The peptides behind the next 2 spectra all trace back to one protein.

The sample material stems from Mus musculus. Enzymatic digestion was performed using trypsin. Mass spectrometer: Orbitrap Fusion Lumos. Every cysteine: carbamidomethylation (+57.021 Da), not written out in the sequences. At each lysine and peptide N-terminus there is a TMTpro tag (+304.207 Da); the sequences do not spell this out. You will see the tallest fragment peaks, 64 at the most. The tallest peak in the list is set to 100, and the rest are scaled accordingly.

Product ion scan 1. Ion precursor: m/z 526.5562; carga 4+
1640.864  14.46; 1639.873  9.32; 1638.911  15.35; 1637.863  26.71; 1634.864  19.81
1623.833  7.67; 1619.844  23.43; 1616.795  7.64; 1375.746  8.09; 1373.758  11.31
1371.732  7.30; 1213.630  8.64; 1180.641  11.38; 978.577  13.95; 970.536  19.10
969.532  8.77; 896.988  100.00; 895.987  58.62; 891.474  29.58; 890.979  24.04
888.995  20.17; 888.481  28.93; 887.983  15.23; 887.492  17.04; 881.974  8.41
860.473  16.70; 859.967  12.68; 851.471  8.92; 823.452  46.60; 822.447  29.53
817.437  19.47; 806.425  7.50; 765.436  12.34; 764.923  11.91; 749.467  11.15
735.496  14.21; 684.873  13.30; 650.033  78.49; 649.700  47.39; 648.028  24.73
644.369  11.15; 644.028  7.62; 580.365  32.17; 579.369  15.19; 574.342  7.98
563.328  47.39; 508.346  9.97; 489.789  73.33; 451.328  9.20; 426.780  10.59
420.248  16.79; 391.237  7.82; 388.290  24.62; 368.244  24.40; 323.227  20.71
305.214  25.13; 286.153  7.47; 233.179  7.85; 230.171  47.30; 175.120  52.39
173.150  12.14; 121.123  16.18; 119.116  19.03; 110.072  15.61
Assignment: DKASDAGDKQR
Certainty: 99%
Interpreted peaks: 175.120 (y1) | 286.153 (y2-NH3) | 368.244 (y3²⁺) | 420.248 (b1) | 426.780 (b2²⁺) | 489.789 (y6²⁺) | 563.328 (b5²⁺) | 684.873 (b8²⁺) | 735.496 (y3) | 978.577 (y6) | 1180.641 (y8)

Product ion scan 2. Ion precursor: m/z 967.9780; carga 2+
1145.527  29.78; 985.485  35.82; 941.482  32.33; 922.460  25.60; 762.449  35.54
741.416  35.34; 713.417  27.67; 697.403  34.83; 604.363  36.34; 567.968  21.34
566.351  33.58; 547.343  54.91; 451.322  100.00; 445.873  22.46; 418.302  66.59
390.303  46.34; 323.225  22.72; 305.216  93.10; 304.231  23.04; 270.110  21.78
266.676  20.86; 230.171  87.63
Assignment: LEGWCCQMDK
Certainty: 99%
Interpreted peaks: 305.216 (intact tag) | 390.303 (a1) | 418.302 (b1) | 451.322 (y1) | 547.343 (b2) | 566.351 (y2) | 604.363 (b3) | 697.403 (y3) | 985.485 (y5) | 1145.527 (y6)

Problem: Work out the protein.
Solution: Disks large-associated protein 4 (Dlgap4, B1AZP2).

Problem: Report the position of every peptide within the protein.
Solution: LEGWCCQMDK (818-827), DKASDAGDKQR (943-953).

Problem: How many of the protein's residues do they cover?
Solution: Coverage: 21 of 992 residues, 2%.